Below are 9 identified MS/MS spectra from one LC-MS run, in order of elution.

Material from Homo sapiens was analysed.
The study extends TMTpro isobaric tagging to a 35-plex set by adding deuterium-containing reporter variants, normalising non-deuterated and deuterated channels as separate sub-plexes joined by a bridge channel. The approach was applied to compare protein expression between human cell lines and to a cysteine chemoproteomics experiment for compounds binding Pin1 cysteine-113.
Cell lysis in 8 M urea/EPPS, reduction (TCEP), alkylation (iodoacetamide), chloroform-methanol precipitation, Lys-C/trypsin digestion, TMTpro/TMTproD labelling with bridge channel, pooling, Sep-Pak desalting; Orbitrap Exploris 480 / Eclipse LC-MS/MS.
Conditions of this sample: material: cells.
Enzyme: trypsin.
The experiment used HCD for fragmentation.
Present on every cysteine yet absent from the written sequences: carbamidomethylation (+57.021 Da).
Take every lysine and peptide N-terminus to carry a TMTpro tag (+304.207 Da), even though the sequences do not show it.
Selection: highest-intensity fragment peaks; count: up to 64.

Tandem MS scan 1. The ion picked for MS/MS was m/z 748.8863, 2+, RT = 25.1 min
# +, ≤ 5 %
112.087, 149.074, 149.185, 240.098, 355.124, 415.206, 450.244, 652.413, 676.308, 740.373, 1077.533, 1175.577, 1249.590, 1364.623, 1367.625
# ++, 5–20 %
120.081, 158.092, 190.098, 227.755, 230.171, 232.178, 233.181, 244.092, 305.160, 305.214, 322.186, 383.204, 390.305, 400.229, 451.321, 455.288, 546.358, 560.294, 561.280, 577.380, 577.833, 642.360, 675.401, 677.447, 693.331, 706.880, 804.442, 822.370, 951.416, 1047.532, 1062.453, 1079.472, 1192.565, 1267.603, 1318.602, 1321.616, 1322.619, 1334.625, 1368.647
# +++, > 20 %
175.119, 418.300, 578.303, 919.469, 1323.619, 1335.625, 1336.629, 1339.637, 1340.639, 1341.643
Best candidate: LQEEDQQFR
Posterior probability: 0.99
Order not fixed by the main ion series: none
Fragment ions: 112.087 immonium R-NH3, 120.081 immonium F, 158.092 y(1)-NH3, 175.119 y(1), 305.160 y(2)-NH3, 305.214 intact tag, 322.186 y(2), 390.305 a(1), 418.300 b(1), 450.244 y(3), 546.358 b(2), 560.294 y(4)-H2O, 561.280 y(4)-NH3, 578.303 y(4), 675.401 b(3), 676.308 y(5)-NH3, 693.331 y(5), 740.373 parent-NH3++, 804.442 b(4), 822.370 y(6), 919.469 b(5), 951.416 y(7), 1047.532 b(6), 1062.453 y(8)-NH3, 1079.472 y(8), 1175.577 b(7)

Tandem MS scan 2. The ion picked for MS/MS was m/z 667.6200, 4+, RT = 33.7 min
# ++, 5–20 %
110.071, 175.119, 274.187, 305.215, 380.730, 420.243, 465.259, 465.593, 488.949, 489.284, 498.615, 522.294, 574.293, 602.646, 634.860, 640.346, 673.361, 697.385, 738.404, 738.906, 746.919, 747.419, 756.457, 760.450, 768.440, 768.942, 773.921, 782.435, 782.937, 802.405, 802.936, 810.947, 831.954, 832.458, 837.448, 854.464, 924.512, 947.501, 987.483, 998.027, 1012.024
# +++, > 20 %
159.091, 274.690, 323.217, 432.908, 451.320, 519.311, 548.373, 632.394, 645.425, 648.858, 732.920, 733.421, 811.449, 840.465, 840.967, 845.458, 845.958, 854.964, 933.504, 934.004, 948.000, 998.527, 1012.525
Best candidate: RRPQGEGPNPVAGSWEPPK
Posterior probability: 0.99
Order not fixed by the main ion series: R1-N9
Fragment ions: 159.091 immonium W, 274.690 y(2)++, 305.215 intact tag, 323.217 y(3)++, 432.908 b(9)+++, 451.320 y(1), 465.259 b(10)+++, 465.593 b(10)+++ 13C, 548.373 y(2), 640.346 b(9)-NH3++, 645.425 y(3), 648.858 b(9)++, 697.385 b(10)++, 738.404 b(11)-NH3++, 738.906 b(11)-NH3++ 13C, 746.919 b(11)++, 747.419 b(11)++ 13C, 756.457 y(4)-H2O, 773.921 b(12)-NH3++, 782.435 b(12)++, 782.937 b(12)++ 13C, 810.947 b(13)++, 811.449 b(13)++ 13C, 845.458 b(14)-H2O++, 845.958 b(14)-NH3++, 854.464 b(14)++, 854.964 b(14)++ 13C, 947.501 b(15)++, 948.000 b(15)++ 13C, 1012.024 b(16)++

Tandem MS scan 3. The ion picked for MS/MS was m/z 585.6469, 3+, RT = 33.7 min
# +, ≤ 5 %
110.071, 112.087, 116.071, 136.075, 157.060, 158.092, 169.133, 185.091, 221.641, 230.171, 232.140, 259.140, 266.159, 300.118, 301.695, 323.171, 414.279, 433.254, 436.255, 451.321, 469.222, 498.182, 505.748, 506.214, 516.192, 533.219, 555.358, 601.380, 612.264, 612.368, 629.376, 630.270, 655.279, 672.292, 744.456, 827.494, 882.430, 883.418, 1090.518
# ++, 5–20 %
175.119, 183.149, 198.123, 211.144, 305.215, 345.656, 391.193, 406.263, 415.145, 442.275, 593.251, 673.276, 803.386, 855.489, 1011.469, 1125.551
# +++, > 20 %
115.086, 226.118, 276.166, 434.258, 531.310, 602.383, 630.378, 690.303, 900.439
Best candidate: EPVPQPLPSDDTR
Posterior probability: 0.99
Order not fixed by the main ion series: P4-Q5
Fragment ions: 112.087 immonium R-NH3, 158.092 y(1)-NH3, 175.119 y(1), 183.149 int PL-CO, 185.091 int PS, 198.123 int PQ-CO, 211.144 int PL, 226.118 int PQ, 259.140 y(2)-NH3, 276.166 y(2), 300.118 int PSD, 305.215 intact tag, 323.171 int PQP, 345.656 y(6)++, 391.193 y(3), 406.263 a(1), 415.145 int PSDD, 434.258 b(1), 436.255 int PQPL, 505.748 y(9)-H2O++, 506.214 y(4), 516.192 int PSDDT, 531.310 b(2), 593.251 y(5), 602.383 a(3), 612.368 b(3)-H2O, 630.378 b(3), 672.292 y(6)-H2O, 673.276 y(6)-NH3, 690.303 y(6), 803.386 y(7), 827.494 a(5), 855.489 b(5), 882.430 y(8)-H2O, 883.418 y(8)-NH3, 900.439 y(8), 1011.469 y(9)-NH3, 1125.551 y(10)

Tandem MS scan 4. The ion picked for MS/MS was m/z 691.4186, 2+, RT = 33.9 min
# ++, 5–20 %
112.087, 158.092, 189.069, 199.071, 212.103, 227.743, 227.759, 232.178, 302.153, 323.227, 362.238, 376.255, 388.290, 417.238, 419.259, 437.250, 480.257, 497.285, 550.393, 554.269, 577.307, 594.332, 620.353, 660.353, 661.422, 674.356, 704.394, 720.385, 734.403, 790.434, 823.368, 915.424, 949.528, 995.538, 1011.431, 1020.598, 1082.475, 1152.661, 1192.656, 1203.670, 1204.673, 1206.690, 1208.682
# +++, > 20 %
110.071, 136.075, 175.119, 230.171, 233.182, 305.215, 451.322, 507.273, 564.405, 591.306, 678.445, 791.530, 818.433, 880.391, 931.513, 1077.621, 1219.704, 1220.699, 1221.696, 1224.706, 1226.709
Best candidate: GGGDLNLK
Posterior probability: 0.98
Order not fixed by the main ion series: G3-D4
Fragment ions: 305.215 intact tag, 362.238 b(1), 419.259 b(2), 451.322 y(1), 564.405 y(2), 591.306 b(4), 661.422 y(3)-NH3, 678.445 y(3), 704.394 b(5), 790.434 a(6), 791.530 y(4), 818.433 b(6), 931.513 b(7), 1020.598 y(7)

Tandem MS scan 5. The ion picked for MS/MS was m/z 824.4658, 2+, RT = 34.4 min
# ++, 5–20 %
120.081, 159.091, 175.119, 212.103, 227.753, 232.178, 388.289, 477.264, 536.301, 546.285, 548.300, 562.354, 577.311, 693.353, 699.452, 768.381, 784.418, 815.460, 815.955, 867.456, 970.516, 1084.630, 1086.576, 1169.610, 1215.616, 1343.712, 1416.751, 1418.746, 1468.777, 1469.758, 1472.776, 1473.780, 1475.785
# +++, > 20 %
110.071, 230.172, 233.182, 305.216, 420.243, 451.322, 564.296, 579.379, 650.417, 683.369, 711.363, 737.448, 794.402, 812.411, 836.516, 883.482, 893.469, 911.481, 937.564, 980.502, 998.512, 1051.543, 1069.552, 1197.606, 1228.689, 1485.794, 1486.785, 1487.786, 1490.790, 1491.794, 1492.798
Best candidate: DGSFTVSAQK
Posterior probability: 0.99
Order not fixed by the main ion series: none
Fragment ions: 120.081 immonium F, 305.216 intact tag, 420.243 b(1), 451.322 y(1), 477.264 b(2), 536.301 a(3), 546.285 b(3)-H2O, 562.354 y(2)-NH3, 564.296 b(3), 579.379 y(2), 650.417 y(3), 683.369 a(4), 693.353 b(4)-H2O, 711.363 b(4), 737.448 y(4), 784.418 a(5), 794.402 b(5)-H2O, 812.411 b(5), 815.460 parent-H2O++, 815.955 parent-NH3++, 836.516 y(5), 883.482 a(6), 893.469 b(6)-H2O, 911.481 b(6), 937.564 y(6), 970.516 a(7), 980.502 b(7)-H2O, 998.512 b(7), 1051.543 b(8)-H2O, 1069.552 b(8), 1084.630 y(7), 1169.610 a(9), 1197.606 b(9), 1228.689 y(9)

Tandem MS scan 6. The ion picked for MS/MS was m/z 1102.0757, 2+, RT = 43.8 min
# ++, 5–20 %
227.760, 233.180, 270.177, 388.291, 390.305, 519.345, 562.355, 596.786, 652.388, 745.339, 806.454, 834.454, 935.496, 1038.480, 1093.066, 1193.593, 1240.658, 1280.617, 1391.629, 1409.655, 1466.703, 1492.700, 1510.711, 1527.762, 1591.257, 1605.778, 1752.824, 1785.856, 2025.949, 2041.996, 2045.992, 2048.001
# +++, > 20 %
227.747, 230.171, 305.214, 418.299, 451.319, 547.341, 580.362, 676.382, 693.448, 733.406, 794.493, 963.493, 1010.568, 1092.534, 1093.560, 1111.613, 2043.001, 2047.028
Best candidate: LEEGTEETSETLEK
Posterior probability: 0.99
Order not fixed by the main ion series: none
Fragment ions: 305.214 intact tag, 390.305 a(1), 418.299 b(1), 451.319 y(1), 519.345 a(2), 547.341 b(2), 562.355 y(2)-H2O, 580.362 y(2), 676.382 b(3), 693.448 y(3), 733.406 b(4), 794.493 y(4), 806.454 a(5), 834.454 b(5), 935.496 a(6), 963.493 b(6), 1010.568 y(6), 1092.534 b(7), 1093.066 parent-H2O++, 1093.560 parent-NH3++, 1111.613 y(7), 1193.593 b(8), 1240.658 y(8), 1280.617 b(9), 1409.655 b(10), 1492.700 b(11)-H2O, 1510.711 b(11), 1527.762 y(11), 1605.778 b(12)-H2O, 1752.824 b(13), 1785.856 y(13)

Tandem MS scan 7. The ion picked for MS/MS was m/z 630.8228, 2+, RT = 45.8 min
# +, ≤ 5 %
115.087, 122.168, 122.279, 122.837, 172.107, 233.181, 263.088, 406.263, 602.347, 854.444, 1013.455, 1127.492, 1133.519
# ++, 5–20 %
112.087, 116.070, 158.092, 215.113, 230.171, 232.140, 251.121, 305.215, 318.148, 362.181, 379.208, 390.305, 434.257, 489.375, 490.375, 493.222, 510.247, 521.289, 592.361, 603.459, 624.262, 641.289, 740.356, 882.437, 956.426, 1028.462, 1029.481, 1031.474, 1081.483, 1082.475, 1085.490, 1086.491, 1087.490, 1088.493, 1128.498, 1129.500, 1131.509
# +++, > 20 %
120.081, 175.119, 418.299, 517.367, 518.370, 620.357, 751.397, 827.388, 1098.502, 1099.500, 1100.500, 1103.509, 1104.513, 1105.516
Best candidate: ESVMMFGR
Posterior probability: 0.99
Order not fixed by the main ion series: none
Fragment ions: 112.087 immonium R-NH3, 120.081 immonium F, 158.092 y(1)-NH3, 175.119 y(1), 215.113 y(2)-NH3, 232.140 y(2), 305.215 intact tag, 318.148 int SVM, 362.181 y(3)-NH3, 379.208 y(3), 406.263 a(1), 434.257 b(1), 493.222 y(4)-NH3, 510.247 y(4), 521.289 b(2), 592.361 a(3), 602.347 b(3)-H2O, 620.357 b(3), 624.262 y(5)-NH3, 641.289 y(5), 740.356 y(6), 751.397 b(4), 827.388 y(7), 854.444 a(5), 882.437 b(5)

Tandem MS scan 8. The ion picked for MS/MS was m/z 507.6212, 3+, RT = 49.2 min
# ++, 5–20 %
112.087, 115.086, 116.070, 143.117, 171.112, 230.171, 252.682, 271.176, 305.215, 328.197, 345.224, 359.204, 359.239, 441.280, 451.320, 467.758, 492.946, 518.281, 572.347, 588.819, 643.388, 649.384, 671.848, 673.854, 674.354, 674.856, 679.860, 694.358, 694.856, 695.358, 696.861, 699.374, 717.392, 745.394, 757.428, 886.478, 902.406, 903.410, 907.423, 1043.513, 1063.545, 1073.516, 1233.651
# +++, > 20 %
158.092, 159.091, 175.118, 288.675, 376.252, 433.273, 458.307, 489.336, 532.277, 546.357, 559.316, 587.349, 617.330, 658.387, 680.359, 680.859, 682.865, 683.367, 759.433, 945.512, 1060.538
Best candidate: RDWTAELGIR
Posterior probability: 0.99
Order not fixed by the main ion series: none
Fragment ions: 112.087 immonium R-NH3, 143.117 int LG-CO, 158.092 y(1)-NH3, 159.091 immonium W, 171.112 int LG, 175.118 y(1), 271.176 y(2)-NH3, 288.675 b(2)++, 305.215 intact tag, 328.197 y(3)-NH3, 345.224 y(3), 441.280 y(4)-NH3, 458.307 y(4), 467.758 b(5)++, 532.277 b(6)++, 559.316 b(2)-NH3, 587.349 y(5), 588.819 b(7)++, 617.330 b(8)++, 658.387 y(6), 745.394 b(3)-NH3, 759.433 y(7), 945.512 y(8), 1043.513 y(9)-NH3, 1060.538 y(9), 1063.545 b(6), 1233.651 b(8)

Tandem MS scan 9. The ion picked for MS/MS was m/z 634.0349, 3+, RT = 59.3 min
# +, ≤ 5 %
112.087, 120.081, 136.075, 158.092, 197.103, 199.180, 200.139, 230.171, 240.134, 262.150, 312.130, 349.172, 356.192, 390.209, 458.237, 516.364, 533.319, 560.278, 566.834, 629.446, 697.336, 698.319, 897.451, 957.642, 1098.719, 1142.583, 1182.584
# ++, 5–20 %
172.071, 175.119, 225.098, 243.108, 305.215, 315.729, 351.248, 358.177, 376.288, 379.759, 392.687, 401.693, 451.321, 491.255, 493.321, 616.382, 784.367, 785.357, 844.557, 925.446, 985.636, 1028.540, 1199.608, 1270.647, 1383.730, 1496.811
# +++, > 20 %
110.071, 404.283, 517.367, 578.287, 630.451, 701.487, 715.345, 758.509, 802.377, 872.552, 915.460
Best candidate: VILAGNLLSHSTQSR
Posterior probability: 0.99
Order not fixed by the main ion series: none
Fragment ions: 110.071 immonium H, 112.087 immonium R-NH3, 158.092 y(1)-NH3, 172.071 int GN, 175.119 y(1), 197.103 int SH-CO, 225.098 int SH, 243.108 int AGN, 262.150 y(2), 305.215 intact tag, 312.130 int SHS, 349.172 y(6)-H2O++, 356.192 int LAGN, 358.177 y(6)++, 376.288 a(1), 390.209 y(3), 392.687 y(7)-H2O++, 401.693 y(7)++, 404.283 b(1), 458.237 y(8)++, 491.255 y(4), 517.367 b(2), 560.278 y(5)-H2O, 578.287 y(5), 630.451 b(3), 697.336 y(6)-H2O, 698.319 y(6)-NH3, 701.487 b(4), 715.345 y(6), 758.509 b(5), 784.367 y(7)-H2O, 785.357 y(7)-NH3, 802.377 y(7), 844.557 a(6), 872.552 b(6), 897.451 y(8)-H2O, 915.460 y(8), 957.642 a(7), 985.636 b(7), 1028.540 y(9), 1098.719 b(8), 1142.583 y(10), 1182.584 y(11)-NH3, 1199.608 y(11), 1270.647 y(12), 1383.730 y(13), 1496.811 y(14)